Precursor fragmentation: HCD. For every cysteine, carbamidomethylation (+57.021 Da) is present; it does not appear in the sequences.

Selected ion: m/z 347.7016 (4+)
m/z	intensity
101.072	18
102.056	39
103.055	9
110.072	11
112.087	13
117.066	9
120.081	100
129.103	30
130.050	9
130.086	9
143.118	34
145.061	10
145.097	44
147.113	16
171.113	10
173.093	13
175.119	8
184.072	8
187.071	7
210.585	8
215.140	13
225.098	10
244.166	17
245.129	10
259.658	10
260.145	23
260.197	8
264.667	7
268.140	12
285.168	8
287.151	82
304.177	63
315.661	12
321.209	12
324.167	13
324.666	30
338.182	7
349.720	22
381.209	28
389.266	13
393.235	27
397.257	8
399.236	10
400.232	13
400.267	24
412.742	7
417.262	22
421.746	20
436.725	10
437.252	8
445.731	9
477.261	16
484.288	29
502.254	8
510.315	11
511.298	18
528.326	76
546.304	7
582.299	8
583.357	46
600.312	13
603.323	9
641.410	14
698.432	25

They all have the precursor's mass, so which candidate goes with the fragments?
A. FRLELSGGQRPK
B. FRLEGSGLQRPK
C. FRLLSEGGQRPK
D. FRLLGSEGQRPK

B, namely FRLEGSGLQRPK.

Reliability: very high
Explained peaks:
147.113 y1
244.166 y2
400.267 y3
528.326 y4
264.667 y4^2
641.410 y5
321.209 y5^2
698.432 y6
349.720 y6^2
393.235 y7^2
421.746 y8^2
304.177 b2
417.262 b3
546.304 b4
603.323 b5
129.103 y1-18
130.086 y1-17
510.315 y4-18
511.298 y4-17
412.742 y8-18^2
477.261 y9-18^2
287.151 b2-17
400.232 b3-17
389.266 a3
117.066 int. GS-28
143.118 int. GL-28
145.061 int. GS
171.113 int. GL
187.071 int. EG
285.168 int. QR
399.236 int. RLE
101.072 Q immonium
102.056 E immonium
112.087 R-17 immonium
120.081 F immonium